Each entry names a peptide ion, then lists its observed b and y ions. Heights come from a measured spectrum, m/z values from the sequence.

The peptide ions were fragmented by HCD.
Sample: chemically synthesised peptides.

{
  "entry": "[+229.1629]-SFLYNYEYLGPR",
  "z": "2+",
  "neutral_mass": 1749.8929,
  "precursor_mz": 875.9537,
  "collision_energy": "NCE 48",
  "peakList": {"175.119": [0.270, "y1"], "272.172": [0.120, "y2"], "317.202": [1.000, "b1"], "329.193": [0.160, "y3"], "442.277": [0.100, "y4"], "464.271": [0.880, "b2"], "577.355": [0.670, "b3"], "605.341": [0.120, "y5"], "734.383": [0.020, "y6"], "740.418": [0.320, "b4"], "854.461": [0.310, "b5"], "897.446": [0.010, "y7"], "1017.524": [0.040, "b6"], "1146.567": [0.020, "b7"], "1174.553": [0.020, "y9"]}
}

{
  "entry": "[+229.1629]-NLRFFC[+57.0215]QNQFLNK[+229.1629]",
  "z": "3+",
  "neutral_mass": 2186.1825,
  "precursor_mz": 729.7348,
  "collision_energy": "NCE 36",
  "peakList": {"307.203": [0.090, "b3 2+"], "344.213": [0.140, "b1"], "376.276": [1.000, "y1"], "454.271": [0.040, "b5 2+"], "457.297": [0.090, "b2"], "490.319": [0.970, "y2"], "534.287": [0.050, "b6 2+"], "598.316": [0.200, "b7 2+"], "603.403": [0.890, "y3"], "613.398": [0.070, "b3"], "655.337": [0.570, "b8 2+"], "719.367": [0.960, "b9 2+"], "750.471": [0.670, "y4"], "760.467": [0.120, "b4"], "792.901": [0.520, "b10 2+"], "849.443": [0.210, "b11 2+"], "878.530": [0.170, "y5"], "906.464": [0.200, "b12 2+"], "922.496": [0.110, "y12 2+"], "992.573": [0.190, "y6"], "1067.566": [0.070, "b6"], "1195.624": [0.100, "b7"], "1309.667": [0.200, "b8"], "1437.726": [0.100, "b9"], "1584.794": [0.050, "b10"]}
}

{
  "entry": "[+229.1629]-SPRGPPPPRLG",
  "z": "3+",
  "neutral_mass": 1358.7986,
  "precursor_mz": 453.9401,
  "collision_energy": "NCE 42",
  "peakList": {"189.123": [0.100, "y2"], "270.169": [0.040, "y5 2+"], "285.682": [0.500, "b3 2+"], "314.192": [1.000, "b4 2+"], "317.202": [0.680, "b1"], "318.695": [0.060, "y6 2+"], "345.224": [0.040, "y3"], "362.719": [0.790, "b5 2+"], "367.221": [0.050, "y7 2+"], "411.245": [0.300, "b6 2+"], "442.277": [0.240, "y4"], "459.772": [0.220, "b7 2+"], "508.298": [0.110, "b8 2+"], "522.309": [0.370, "y10 2+"], "539.330": [0.750, "y5"], "636.383": [0.840, "y6"], "733.436": [0.250, "y7"], "790.457": [0.390, "y8"]}
}

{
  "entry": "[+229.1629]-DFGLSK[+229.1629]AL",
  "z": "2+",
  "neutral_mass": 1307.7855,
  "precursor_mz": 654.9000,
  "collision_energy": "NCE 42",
  "peakList": {"132.102": [0.020, "y1"], "345.197": [1.000, "b1"], "492.266": [0.240, "b2"], "549.287": [0.560, "b3"], "553.834": [0.200, "b6 2+"], "560.397": [0.180, "y3"], "589.353": [0.100, "b7 2+"], "647.429": [0.300, "y4"], "662.371": [0.360, "b4"], "749.403": [0.200, "b5"], "760.513": [0.080, "y5"], "817.534": [0.170, "y6"], "964.603": [0.190, "y7"]}
}

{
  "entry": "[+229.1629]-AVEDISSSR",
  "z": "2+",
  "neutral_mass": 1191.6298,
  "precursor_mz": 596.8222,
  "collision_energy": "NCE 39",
  "peakList": {"175.119": [0.350, "y1"], "262.151": [0.070, "y2"], "301.207": [0.340, "b1"], "349.183": [0.050, "y3"], "400.276": [0.180, "b2"], "436.215": [0.080, "y4"], "529.318": [0.160, "b3"], "549.299": [0.900, "y5"], "644.345": [1.000, "b4"], "664.326": [0.120, "y6"], "757.429": [0.150, "b5"], "793.369": [0.080, "y7"], "844.461": [0.110, "b6"], "892.437": [0.120, "y8"], "931.493": [0.040, "b7"]}
}

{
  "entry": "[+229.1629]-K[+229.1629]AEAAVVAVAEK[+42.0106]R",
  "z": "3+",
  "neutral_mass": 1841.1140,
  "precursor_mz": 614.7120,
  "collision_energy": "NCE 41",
  "peakList": {"175.119": [0.270, "y1"], "294.218": [0.070, "b1 2+"], "329.736": [0.080, "b2 2+"], "345.224": [0.410, "y2"], "394.258": [0.620, "b3 2+"], "429.776": [0.520, "b4 2+"], "465.295": [1.000, "b5 2+"], "474.267": [0.050, "y3"], "514.829": [0.700, "b6 2+"], "545.304": [0.160, "y4"], "564.363": [0.470, "b7 2+"], "587.428": [0.040, "b1"], "599.882": [0.440, "b8 2+"], "644.373": [0.160, "y5"], "649.416": [0.050, "b9 2+"], "658.465": [0.020, "b2"], "684.934": [0.010, "b10 2+"], "715.410": [0.340, "y6"], "787.508": [0.050, "b3"], "814.478": [0.280, "y7"], "834.508": [0.020, "b12 2+"], "858.545": [0.080, "b4"], "913.547": [0.100, "y8"], "929.582": [0.130, "b5"], "984.584": [0.080, "y9"], "1028.651": [0.070, "b6"], "1055.621": [0.100, "y10"], "1127.719": [0.010, "b7"], "1184.663": [0.040, "y11"], "1198.756": [0.010, "b8"], "1255.700": [0.060, "y12"]}
}

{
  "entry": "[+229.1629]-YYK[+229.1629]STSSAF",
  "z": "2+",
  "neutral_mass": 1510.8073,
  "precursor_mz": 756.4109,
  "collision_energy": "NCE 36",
  "peakList": {"166.086": [0.100, "y1"], "237.123": [0.060, "y2"], "393.234": [0.520, "b1"], "500.797": [0.210, "b4 2+"], "551.321": [0.360, "b5 2+"], "556.297": [0.330, "b2"], "594.837": [0.660, "b6 2+"], "638.353": [1.000, "b7 2+"], "673.871": [0.500, "b8 2+"], "913.555": [0.080, "b3"], "956.525": [0.240, "y7"], "1000.587": [0.040, "b4"], "1119.588": [0.460, "y8"], "1275.698": [0.030, "b7"]}
}

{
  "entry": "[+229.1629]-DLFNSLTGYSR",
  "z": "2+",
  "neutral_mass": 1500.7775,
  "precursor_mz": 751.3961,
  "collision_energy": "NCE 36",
  "peakList": {"175.119": [0.960, "y1"], "262.151": [0.070, "y2"], "458.281": [1.000, "b2"], "482.236": [0.170, "y4"], "583.283": [0.110, "y5"], "605.350": [0.170, "b3"], "696.367": [0.090, "y6"], "719.393": [0.270, "b4"], "783.400": [0.090, "y7"], "806.425": [0.460, "b5"], "897.442": [0.130, "y8"], "919.509": [0.160, "b6"], "1020.556": [0.090, "b7"], "1044.511": [0.580, "y9"], "1077.578": [0.150, "b8"], "1327.673": [0.150, "b10"]}
}

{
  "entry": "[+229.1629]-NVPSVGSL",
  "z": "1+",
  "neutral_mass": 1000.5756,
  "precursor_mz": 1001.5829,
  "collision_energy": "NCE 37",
  "peakList": {"219.134": [0.020, "y2"], "276.155": [0.020, "y3"], "344.213": [1.000, "b1"], "443.282": [0.410, "b2"], "540.334": [0.020, "b3"], "559.309": [0.040, "y6"], "627.366": [0.110, "b4"], "726.435": [0.030, "b5"], "783.456": [0.020, "b6"]}
}

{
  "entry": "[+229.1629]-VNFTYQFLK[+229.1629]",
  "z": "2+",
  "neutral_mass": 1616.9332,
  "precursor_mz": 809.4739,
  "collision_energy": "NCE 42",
  "peakList": {"329.239": [0.770, "b1"], "376.276": [1.000, "y1"], "443.282": [0.880, "b2"], "489.360": [0.420, "y2"], "590.350": [0.440, "b3"], "636.428": [0.350, "y3"], "691.398": [0.450, "b4"], "764.487": [0.130, "y4"], "854.461": [0.240, "b5"], "927.550": [0.120, "y5"], "982.520": [0.260, "b6"], "1028.598": [0.050, "y6"], "1129.588": [0.080, "b7"], "1289.709": [0.030, "y8"]}
}

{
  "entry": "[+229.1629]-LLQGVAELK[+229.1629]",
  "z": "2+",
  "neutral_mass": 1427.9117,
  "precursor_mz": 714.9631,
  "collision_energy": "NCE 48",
  "peakList": {"343.254": [1.000, "b1"], "376.276": [0.380, "y1"], "456.338": [0.350, "b2"], "489.360": [0.200, "y2"], "584.397": [0.210, "b3"], "618.402": [0.070, "y3"], "641.418": [0.240, "b4"], "689.440": [0.100, "y4"], "740.487": [0.100, "b5"], "788.508": [0.030, "y5"], "811.524": [0.070, "b6"], "845.529": [0.060, "y6"], "940.567": [0.040, "b7"], "973.588": [0.020, "y7"], "1086.672": [0.020, "y8"]}
}

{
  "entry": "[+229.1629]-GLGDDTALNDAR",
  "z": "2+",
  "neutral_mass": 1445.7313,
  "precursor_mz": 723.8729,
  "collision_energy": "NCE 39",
  "peakList": {"175.119": [0.370, "y1"], "246.156": [1.000, "y2"], "287.192": [0.190, "b1"], "361.183": [0.060, "y3"], "380.701": [0.010, "y7 2+"], "400.276": [0.110, "b2"], "457.297": [0.040, "b3"], "475.226": [0.040, "y4"], "572.324": [0.250, "b4"], "588.310": [0.030, "y5"], "659.347": [0.040, "y6"], "687.351": [0.370, "b5"], "760.395": [0.340, "y7"], "788.399": [0.160, "b6"], "859.436": [0.240, "b7"], "875.422": [0.150, "y8"], "972.520": [0.050, "b8"], "990.449": [0.020, "y9"], "1047.470": [0.050, "y10"], "1086.563": [0.030, "b9"], "1160.554": [0.020, "y11"], "1201.590": [0.090, "b10"], "1272.627": [0.040, "b11"]}
}

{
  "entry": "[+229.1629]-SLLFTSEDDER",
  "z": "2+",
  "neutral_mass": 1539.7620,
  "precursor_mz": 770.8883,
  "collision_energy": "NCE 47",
  "peakList": {"175.119": [0.650, "y1"], "304.162": [1.000, "y2"], "317.202": [0.610, "b1"], "419.188": [0.100, "y3"], "430.286": [0.360, "b2"], "534.215": [0.020, "y4"], "543.370": [0.220, "b3"], "690.439": [0.050, "b4"], "750.290": [0.010, "y6"], "791.486": [0.010, "b5"]}
}